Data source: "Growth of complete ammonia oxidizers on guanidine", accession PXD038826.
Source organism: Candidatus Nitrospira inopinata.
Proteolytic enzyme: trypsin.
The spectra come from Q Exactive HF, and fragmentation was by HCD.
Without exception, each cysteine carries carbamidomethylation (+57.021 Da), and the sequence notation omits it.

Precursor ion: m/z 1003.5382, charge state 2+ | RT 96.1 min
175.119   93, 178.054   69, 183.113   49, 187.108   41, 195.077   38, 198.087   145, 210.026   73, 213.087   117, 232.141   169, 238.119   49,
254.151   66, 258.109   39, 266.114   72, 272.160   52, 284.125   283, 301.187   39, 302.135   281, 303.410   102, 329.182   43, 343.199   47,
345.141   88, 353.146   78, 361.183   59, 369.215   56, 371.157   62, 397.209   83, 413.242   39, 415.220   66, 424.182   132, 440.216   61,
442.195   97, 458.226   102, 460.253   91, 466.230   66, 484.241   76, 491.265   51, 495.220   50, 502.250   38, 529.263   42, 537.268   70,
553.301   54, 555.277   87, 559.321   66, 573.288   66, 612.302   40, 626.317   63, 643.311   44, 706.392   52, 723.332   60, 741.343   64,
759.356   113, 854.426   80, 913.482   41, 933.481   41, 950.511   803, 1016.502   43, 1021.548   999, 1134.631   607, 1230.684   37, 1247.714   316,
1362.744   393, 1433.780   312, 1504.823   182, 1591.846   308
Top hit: ETALSAADLIAPFFVVEGR (prob. 99%)
Molecular formula: C92H144N22O28 | Calculated mass: 2005.0520 Da | Precursor mass error: +4.9 ppm | Explained intensity: 78% | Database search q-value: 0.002 | Protein match: Delta-aminolevulinic acid dehydratase (hemB, A0A0S4KVS6) | Protein's organism: Candidatus Nitrospira | Observed mass: 2005.062 Da | Stretches of unproven order: E1-A3, P12-F13
Marked peaks:
1021.548: y9
950.511: y8
1134.631: y10
1362.744: y12
1247.714: y11
1433.780: y13
1591.846: y15
284.125: b3-H2O
302.135: b3
1504.823: y14
232.141: y2
213.087: b2-H2O
759.356: b8
175.119: y1
460.253: y4
345.141: int SAAD
555.277: b6-H2O
397.209: b4-H2O
854.426: b9-H2O
484.241: b5-H2O
254.151: int ALS-H2O
573.288: b6
415.220: b4
559.321: y5
741.343: b8-H2O
626.317: b7-H2O
361.183: y3
706.392: y6
272.160: int ALS
491.265: int PFFV
343.199: int ALSA
933.481: y8-NH3
413.242: int ADLI
258.109: int AAD
502.250: b5
1230.684: y11-NH3